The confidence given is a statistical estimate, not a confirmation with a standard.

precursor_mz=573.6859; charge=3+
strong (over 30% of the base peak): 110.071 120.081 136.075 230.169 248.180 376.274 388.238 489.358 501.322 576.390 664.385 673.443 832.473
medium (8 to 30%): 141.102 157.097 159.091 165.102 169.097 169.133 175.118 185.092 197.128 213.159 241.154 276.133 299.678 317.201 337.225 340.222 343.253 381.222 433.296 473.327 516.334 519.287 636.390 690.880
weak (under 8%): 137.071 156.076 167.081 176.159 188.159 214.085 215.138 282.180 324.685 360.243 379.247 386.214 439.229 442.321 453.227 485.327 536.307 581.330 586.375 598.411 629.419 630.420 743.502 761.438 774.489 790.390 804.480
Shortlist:
* [+229.1629]-SALYPALTPSIK[+229.1629] [0.99]
PTMs: a TMT 6/10/11-plex tag on the N-terminus and a TMT 6/10/11-plex tag on K12; Calculated monoisotopic mass: 1718.0384 Da; Mass error: -1.5 ppm; Cleavages seen: 11 of 11; Order taken from the database: none
Marked peaks: 376.274 [y1 +K[+229.1629]], 489.358 [y2 +I], 576.390 [y3 +S], 673.443 [y4 +P], 337.225 [y4^2], 774.489 [y5 +T], 317.201 [b1 +[+229.1629]-S], 388.238 [b2 +A], 501.322 [b3 +L], 664.385 [b4 +Y], 761.438 [b5 +P], 832.473 [b6 +A], 360.243 [a2], 473.327 [a3], 636.390 [a4], 804.480 [a6], 141.102 [int. PA-CO], 157.097 [int. PS-CO], 167.081 [int. PS-H2O], 169.097 [int. PA], 185.092 [int. PS], 197.128 [int. LT-H2O], 215.138 [int. LT], 282.180 [int. PAL], 136.075 [immonium Y], 230.169 [tag ion]

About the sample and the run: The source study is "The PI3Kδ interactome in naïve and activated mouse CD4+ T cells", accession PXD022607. Sample from Mus musculus. The digest was prepared with trypsin. Acquisition: HCD on Q Exactive Plus.